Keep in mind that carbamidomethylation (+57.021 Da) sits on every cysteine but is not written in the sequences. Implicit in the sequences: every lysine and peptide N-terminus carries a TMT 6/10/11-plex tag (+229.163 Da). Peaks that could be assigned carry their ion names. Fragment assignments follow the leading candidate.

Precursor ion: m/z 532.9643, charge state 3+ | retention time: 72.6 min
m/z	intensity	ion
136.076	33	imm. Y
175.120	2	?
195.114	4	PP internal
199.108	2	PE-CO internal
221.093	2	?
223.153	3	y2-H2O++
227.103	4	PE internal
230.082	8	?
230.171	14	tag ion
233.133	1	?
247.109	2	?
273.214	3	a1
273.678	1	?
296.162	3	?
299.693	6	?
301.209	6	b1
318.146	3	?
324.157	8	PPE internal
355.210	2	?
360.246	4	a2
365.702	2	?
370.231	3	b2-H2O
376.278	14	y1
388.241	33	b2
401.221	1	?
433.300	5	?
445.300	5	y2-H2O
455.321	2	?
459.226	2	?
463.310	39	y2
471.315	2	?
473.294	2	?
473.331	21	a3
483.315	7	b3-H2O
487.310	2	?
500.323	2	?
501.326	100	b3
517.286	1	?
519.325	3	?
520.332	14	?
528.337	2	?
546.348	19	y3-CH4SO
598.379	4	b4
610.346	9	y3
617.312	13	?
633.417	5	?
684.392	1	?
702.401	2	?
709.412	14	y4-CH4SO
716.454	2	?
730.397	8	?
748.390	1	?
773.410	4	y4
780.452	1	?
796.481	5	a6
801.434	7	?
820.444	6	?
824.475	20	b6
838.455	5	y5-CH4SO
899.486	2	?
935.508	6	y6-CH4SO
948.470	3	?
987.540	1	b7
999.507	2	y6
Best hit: ASLPPEYM(ox)SK (99%)
Calculated monoisotopic mass: 1595.8635 Da
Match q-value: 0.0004
Residues whose order the peaks leave open: P5-E6

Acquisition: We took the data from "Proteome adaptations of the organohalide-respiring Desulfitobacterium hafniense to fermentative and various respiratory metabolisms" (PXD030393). Sample origin: Desulfitobacterium hafniense DCB-2. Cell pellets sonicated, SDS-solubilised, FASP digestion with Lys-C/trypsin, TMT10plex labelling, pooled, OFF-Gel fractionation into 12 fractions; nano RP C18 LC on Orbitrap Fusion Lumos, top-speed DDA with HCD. Sample details: strain: DCB-2; material: cells; extract: OFF-Gel peptide fraction; fraction: 06. Digestion protease: trypsin. Spectra were recorded on Orbitrap Fusion Lumos using HCD fragmentation.